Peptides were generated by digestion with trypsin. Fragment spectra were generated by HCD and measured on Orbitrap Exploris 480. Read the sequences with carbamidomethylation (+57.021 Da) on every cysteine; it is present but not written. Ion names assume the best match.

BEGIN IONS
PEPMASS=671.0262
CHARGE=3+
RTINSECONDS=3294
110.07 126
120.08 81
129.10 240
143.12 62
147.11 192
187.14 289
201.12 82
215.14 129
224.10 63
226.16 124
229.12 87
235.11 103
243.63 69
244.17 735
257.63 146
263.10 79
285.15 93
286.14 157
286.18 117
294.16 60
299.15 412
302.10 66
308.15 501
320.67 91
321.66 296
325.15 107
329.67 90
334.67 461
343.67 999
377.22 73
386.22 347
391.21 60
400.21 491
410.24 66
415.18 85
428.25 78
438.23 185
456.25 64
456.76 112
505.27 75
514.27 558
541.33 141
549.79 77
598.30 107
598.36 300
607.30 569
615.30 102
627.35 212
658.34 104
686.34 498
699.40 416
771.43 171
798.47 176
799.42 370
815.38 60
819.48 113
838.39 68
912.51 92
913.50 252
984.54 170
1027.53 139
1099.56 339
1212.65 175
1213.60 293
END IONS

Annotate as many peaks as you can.
343.67 b6++ | 244.17 y2 | 607.30 b11++ | 514.27 b9++ | 308.15 b5++ | 686.34 b6 | 400.21 b7++ | 334.67 b6-H2O++ | 699.40 y7 | 299.15 b5-H2O++ | 799.42 b7 | 1099.56 y11 | 598.36 y6 | 1213.60 b11 | 913.50 y9 | 129.10 y1-H2O | 147.11 y1 | 798.47 y8 | 1212.65 y12 | 771.43 a7 | 984.54 y10 | 286.14 internal-ADV | 257.63 b4++ | 541.33 y5 | 1027.53 b9 | 110.07 imm H | 226.16 y2-H2O | 286.18 internal-TAI | 456.76 b8++ | 598.30 b11-H2O++ | 658.34 a6 | 615.30 b5 | 912.51 b8 | 229.12 internal-LD | 415.18 internal-LDAD | 201.12 internal-VT | 549.79 b10++ | 505.27 b9-H2O++ | 302.10 internal-DAD | 391.21 b7-H2O++

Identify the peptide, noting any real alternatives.
* RGYHTAILDADVTGPSIPK [0.99]

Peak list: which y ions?
y1, y2, y5, y6, y7, y8, y9, y10, y11 and y12.

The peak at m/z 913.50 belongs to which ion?
The ion y9 accounts for m/z 913.50: the last 9 residues (DVTGPSIPK), charge 1+.

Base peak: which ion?
Peak m/z 343.67 -> b6++: the first 6 residues (RGYHTA), charge 2+.

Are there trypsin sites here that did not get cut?
The chain stayed uncut after R1, which makes 1.